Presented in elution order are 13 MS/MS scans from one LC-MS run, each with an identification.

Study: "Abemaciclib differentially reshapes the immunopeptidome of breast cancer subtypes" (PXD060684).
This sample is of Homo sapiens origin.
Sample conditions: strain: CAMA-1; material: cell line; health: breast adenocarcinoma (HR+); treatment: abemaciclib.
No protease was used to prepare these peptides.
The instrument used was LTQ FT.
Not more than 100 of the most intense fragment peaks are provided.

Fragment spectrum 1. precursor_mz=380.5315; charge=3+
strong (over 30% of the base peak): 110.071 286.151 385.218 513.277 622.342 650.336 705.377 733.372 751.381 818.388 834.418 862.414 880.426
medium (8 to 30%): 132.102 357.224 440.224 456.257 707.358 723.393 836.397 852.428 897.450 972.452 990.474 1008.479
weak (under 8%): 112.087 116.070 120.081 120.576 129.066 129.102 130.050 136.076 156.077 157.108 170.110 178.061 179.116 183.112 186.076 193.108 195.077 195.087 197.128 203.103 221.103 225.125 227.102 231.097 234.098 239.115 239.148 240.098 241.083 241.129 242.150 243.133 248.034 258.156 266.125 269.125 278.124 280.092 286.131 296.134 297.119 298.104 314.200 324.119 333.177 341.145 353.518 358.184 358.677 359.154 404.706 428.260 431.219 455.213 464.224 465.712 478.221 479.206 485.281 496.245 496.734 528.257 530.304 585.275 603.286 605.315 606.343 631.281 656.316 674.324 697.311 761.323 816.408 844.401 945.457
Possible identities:
1) REVAGHTEQL (0.99)
Assigned peaks: 110.07 [H immonium]; 112.09 [R-NH3 immonium]; 129.07 [int(AG)]; 132.10 [y1]; 195.09 [int(GH)]; 203.10 [int(TE-CO)]; 221.10 [int(HT-H2O)]; 231.10 [int(TE)]; 239.12 [int(HT)]; 242.15 [y2-H2O]; 243.13 [y2-NH3]; 258.16 [a2]; 266.13 [int(AGH)]; 269.13 [b2-NH3]; 278.12 [int(GHT-H2O)]; 286.15 [b2]; 296.13 [int(GHT)]; 341.15 [int(TEQ-H2O)]; 357.22 [a3]; 359.15 [int(TEQ)]; 385.22 [b3]; 428.26 [a4]; 456.26 [b4]; 485.28 [a5]; 496.25 [b5-NH3]; 513.28 [b5]; 622.34 [a6]; 650.34 [b6]; 723.39 [a7]; 733.37 [b7-H2O]; 751.38 [b7]; 852.43 [a8]; 862.41 [b8-H2O]; 880.43 [b8]; 990.47 [b9-H2O]; 1008.48 [b9]

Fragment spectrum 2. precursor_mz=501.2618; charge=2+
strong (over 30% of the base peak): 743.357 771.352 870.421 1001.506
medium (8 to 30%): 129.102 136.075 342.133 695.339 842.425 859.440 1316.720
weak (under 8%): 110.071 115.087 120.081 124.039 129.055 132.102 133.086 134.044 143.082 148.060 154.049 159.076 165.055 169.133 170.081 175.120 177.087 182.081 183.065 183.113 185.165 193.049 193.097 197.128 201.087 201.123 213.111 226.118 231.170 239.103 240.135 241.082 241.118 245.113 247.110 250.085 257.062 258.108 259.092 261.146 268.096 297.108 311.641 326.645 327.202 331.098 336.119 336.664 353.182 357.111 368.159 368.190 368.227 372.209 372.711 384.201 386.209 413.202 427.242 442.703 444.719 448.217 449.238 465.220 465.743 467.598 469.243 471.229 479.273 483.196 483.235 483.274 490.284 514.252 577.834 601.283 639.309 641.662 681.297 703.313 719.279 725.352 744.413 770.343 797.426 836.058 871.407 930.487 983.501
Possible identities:
1) AADGRYHVL (0.99)
Assigned peaks: 110.07 [H immonium]; 115.09 [a2]; 132.10 [y1]; 136.08 [Y immonium]; 143.08 [b2]; 231.17 [y2]; 258.11 [b3]; 368.23 [y3]; 372.71 [y6²⁺]; 465.74 [y8²⁺]; 471.23 [b5]; 514.25 [int(GRYH)]; 743.36 [a7]; 744.41 [y6]; 771.35 [b7]; 842.43 [a8]; 859.44 [y7]; 870.42 [b8]

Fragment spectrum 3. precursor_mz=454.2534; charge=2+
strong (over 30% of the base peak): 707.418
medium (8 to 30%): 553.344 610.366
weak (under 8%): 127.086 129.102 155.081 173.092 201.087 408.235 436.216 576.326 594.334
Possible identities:
1) AEPGPRPAL (0.90)
Assigned peaks: 127.09 [int(PG-CO)]; 155.08 [int(PG)]; 173.09 [a2]; 201.09 [b2]; 408.24 [int(PGPR)]; 553.34 [y5]; 576.33 [int(PGPRPA)]; 610.37 [y6]; 707.42 [y7]

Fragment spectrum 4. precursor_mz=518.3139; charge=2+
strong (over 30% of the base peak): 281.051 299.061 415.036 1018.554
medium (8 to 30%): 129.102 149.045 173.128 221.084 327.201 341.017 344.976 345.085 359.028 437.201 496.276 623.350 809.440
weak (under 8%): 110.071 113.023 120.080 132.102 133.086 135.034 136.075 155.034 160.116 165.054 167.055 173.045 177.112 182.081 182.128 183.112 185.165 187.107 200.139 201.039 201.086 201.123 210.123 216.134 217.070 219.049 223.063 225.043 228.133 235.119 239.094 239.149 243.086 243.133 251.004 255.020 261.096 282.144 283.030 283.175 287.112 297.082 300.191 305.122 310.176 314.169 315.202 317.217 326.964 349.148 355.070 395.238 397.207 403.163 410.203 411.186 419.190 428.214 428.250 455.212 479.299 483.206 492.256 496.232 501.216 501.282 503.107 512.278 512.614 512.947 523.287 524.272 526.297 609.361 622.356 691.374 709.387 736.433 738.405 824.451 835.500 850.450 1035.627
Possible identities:
1) SIVLPHKEL (0.90)
Assigned peaks: 110.07 [H immonium]; 132.10 [y1]; 173.13 [a2]; 183.11 [b2-H2O]; 201.12 [b2]; 243.13 [y2-H2O]; 300.19 [b3]; 526.30 [y4]; 623.35 [y5]; 736.43 [y6]; 835.50 [y7]

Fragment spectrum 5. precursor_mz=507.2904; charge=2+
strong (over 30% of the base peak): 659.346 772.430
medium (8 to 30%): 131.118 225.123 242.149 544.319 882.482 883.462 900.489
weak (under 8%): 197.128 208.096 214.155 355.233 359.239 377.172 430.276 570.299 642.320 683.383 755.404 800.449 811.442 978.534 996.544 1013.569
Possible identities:
1) LQIDNARLA (0.99)
Assigned peaks: 214.16 [a2]; 225.12 [b2-NH3]; 242.15 [b2]; 355.23 [b3]; 359.24 [y3]; 430.28 [y4]; 544.32 [y5]; 642.32 [y6-NH3]; 659.35 [y6]; 755.40 [y7-NH3]; 772.43 [y7]; 811.44 [b7]; 882.48 [y8-H2O]; 883.46 [y8-NH3]; 900.49 [y8]; 1013.57 [parent]

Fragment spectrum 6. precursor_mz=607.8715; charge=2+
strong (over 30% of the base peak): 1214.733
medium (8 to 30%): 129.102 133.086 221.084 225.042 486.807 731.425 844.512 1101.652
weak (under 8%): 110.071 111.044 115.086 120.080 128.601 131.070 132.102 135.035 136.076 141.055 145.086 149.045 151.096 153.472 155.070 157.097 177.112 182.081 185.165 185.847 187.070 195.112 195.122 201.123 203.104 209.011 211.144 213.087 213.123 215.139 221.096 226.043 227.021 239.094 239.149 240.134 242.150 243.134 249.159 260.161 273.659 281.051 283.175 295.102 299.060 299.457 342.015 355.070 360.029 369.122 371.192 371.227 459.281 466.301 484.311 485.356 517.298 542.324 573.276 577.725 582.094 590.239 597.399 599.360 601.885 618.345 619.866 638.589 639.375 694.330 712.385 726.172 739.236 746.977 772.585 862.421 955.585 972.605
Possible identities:
1) LEKLLTKEQL (0.99)
Assigned peaks: 132.10 [y1]; 215.14 [a2]; 242.15 [y2-H2O]; 243.13 [b2]; 260.16 [y2]; 371.19 [y3-H2O]; 371.23 [b3]; 466.30 [b4-H2O]; 484.31 [b4]; 486.81 [y8²⁺]; 517.30 [y4]; 542.32 [b9²⁺]; 597.40 [b5]; 599.36 [parent-NH3²⁺]; 618.35 [y5]; 731.43 [y6]; 844.51 [y7]; 955.59 [b8]; 972.61 [y8]; 1101.65 [y9]; 1214.73 [parent]

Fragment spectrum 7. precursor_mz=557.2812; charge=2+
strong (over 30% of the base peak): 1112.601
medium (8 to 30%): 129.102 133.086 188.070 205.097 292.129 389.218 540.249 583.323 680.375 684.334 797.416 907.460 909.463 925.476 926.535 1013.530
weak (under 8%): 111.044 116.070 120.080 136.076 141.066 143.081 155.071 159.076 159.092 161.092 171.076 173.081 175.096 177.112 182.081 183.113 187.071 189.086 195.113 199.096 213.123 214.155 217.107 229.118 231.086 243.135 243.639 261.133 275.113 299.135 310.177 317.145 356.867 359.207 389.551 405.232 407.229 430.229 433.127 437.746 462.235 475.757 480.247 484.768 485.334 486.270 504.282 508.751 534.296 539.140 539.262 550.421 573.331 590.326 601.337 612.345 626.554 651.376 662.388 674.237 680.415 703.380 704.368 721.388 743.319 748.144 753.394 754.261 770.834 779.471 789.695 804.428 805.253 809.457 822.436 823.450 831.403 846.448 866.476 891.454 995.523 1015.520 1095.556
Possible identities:
1) STQIKTYSW (0.98)
Assigned peaks: 136.08 [Y immonium]; 159.09 [W immonium]; 161.09 [a2]; 171.08 [b2-H2O]; 189.09 [b2]; 205.10 [y1]; 292.13 [y2]; 299.14 [b3-H2O]; 317.15 [b3]; 430.23 [b4]; 480.25 [int(KTYS)]; 684.33 [y5]; 797.42 [y6]; 804.43 [b7-H2O]; 822.44 [b7]; 891.45 [b8-H2O]; 907.46 [y7-H2O]; 909.46 [b8]; 925.48 [y7]
Likely also present: GEFKKYLEV/2 at m/z 556.80, with 187.07 [b2]; 462.24 [b4]; 590.33 [b5]; 753.39 [b6]; 866.48 [b7]; 926.54 [y7]; 995.52 [b8]

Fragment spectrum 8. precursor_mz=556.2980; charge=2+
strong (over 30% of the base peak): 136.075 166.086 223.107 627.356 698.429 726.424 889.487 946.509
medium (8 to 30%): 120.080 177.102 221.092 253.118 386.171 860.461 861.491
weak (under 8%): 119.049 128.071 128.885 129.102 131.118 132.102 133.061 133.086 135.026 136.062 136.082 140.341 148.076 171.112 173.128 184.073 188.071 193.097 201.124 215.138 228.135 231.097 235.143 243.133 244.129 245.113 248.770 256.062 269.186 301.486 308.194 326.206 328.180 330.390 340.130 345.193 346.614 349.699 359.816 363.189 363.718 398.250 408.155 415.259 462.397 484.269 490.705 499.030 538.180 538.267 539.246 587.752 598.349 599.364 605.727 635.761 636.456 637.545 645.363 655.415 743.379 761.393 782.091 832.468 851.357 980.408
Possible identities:
1) RQITQVYGF (0.99)
Assigned peaks: 120.08 [F immonium]; 136.08 [Y immonium]; 148.08 [y1-H2O]; 166.09 [y1]; 193.10 [int(YG-CO)]; 215.14 [int(IT)]; 221.09 [int(YG)]; 223.11 [y2]; 228.14 [int(QV)]; 363.72 [b6²⁺]; 386.17 [y3]; 398.25 [b3]; 599.36 [a5]; 627.36 [b5]; 698.43 [a6]; 726.42 [b6]; 861.49 [a7]; 889.49 [b7]; 946.51 [b8]

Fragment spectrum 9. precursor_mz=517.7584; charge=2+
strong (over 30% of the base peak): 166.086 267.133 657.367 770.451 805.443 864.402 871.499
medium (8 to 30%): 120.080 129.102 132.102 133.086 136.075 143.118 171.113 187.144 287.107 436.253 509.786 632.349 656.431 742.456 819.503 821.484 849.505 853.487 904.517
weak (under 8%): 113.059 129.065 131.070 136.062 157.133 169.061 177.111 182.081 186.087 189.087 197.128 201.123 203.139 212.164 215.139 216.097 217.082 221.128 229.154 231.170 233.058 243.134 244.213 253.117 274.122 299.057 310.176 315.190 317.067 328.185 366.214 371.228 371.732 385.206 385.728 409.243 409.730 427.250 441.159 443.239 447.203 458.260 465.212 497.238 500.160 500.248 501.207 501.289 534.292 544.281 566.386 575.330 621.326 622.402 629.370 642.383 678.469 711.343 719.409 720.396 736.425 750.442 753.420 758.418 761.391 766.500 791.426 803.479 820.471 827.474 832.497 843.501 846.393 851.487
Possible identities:
1) AVCEGTWRL (0.99)
Assigned peaks: 132.10 [y1]; 143.12 [a2]; 171.11 [b2]; 274.12 [b3]; 575.33 [y4]; 632.35 [y5]; 761.39 [y6]; 846.39 [y7-H2O]; 864.40 [y7]

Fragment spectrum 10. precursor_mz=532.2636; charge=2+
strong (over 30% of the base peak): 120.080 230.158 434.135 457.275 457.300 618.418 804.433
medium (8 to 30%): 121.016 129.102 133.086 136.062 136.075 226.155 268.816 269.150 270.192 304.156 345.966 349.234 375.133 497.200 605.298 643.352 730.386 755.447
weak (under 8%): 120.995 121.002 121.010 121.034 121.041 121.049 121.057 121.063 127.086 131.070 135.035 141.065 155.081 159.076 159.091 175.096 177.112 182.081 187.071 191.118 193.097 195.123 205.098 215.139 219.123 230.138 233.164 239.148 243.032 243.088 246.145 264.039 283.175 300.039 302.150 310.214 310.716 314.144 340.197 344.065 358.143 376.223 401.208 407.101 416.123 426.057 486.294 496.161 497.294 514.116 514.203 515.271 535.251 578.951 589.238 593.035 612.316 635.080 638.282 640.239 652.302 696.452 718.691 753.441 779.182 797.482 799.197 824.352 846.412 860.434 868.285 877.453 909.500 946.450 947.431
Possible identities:
1) GEFSWPKNV (0.90)
Assigned peaks: 120.08 [F immonium]; 159.08 [a2]; 159.09 [W immonium]; 187.07 [b2]; 457.28 [y4]; 589.24 [b5-H2O]; 643.35 [y5]; 730.39 [y6]; 860.43 [y7-NH3]; 877.45 [y7]; 946.45 [b8]

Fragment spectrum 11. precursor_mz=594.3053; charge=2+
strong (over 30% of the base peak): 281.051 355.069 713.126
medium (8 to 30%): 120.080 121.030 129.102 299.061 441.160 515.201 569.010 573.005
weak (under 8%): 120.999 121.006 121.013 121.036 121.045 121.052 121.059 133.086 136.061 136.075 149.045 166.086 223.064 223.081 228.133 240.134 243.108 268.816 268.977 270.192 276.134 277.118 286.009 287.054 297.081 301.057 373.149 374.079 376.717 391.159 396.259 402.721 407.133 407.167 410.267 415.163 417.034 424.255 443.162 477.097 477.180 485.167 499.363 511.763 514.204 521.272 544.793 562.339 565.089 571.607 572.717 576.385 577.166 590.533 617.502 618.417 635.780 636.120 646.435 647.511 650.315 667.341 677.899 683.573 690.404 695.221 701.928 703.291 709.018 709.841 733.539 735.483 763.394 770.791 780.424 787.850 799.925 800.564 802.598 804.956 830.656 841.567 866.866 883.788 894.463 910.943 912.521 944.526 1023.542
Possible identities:
1) (pyro)-QKALNEINQF (0.90)
Assigned peaks: 120.08 [F immonium]; 166.09 [y1]; 240.13 [b2]; 276.13 [y2-H2O]; 277.12 [y2-NH3]; 391.16 [y3-NH3]; 396.26 [a4]; 424.26 [b4]; 511.76 [b9²⁺]; 521.27 [y4]; 650.32 [y5]; 667.34 [b6]; 763.39 [b7-NH3]; 780.42 [b7]; 894.46 [b8]

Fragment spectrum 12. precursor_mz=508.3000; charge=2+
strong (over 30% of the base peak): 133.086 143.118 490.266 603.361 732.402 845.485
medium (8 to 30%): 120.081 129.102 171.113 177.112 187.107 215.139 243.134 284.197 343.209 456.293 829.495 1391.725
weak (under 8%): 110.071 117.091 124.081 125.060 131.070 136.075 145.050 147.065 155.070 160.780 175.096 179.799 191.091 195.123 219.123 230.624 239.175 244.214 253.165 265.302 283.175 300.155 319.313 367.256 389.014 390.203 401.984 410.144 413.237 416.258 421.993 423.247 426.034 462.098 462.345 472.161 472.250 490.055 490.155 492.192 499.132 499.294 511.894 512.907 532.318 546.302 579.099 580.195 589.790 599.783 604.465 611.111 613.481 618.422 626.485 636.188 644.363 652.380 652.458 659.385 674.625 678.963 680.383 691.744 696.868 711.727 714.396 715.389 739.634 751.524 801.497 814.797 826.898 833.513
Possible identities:
1) GLLEFLRPA (0.99)
Assigned peaks: 120.08 [F immonium]; 143.12 [a2]; 171.11 [b2]; 187.11 [y2]; 215.14 [int(LE-CO)]; 243.13 [int(LE)]; 284.20 [b3]; 343.21 [y3]; 390.20 [int(LEF)]; 413.24 [b4]; 423.25 [y7²⁺]; 456.29 [y4]; 499.29 [parent-H2O²⁺]; 546.30 [int(EFLR)]; 603.36 [y5]; 714.40 [y6-H2O]; 732.40 [y6]; 801.50 [a7]; 829.50 [b7]; 845.49 [y7]

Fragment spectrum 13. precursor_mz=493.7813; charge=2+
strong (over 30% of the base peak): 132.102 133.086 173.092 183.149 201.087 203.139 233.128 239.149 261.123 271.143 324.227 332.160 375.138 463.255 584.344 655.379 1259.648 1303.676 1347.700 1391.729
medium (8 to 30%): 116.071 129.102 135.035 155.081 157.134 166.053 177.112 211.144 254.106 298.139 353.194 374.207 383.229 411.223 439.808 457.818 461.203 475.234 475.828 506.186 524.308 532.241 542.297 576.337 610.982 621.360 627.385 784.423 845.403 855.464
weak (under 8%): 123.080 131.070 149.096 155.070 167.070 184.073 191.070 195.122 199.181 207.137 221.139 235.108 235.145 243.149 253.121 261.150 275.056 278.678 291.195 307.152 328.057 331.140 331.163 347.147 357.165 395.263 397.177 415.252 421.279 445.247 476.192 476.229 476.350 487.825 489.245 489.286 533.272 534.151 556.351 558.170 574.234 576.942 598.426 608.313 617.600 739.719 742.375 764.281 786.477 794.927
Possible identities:
1) AEPILPYAL (0.99)
Assigned peaks: 132.10 [y1]; 173.09 [a2]; 201.09 [b2]; 203.14 [y2]; 298.14 [b3]; 324.23 [int(PIL)]; 332.16 [int(PYA)]; 374.21 [int(LPY)]; 383.23 [a4]; 411.22 [b4]; 421.28 [int(PILP)]; 445.25 [y4-H2O]; 463.26 [y4]; 524.31 [b5]; 576.34 [y5]; 584.34 [int(PILPY)]; 621.36 [b6]; 655.38 [int(PILPYA)]; 784.42 [b7]; 786.48 [y7]; 855.46 [b8]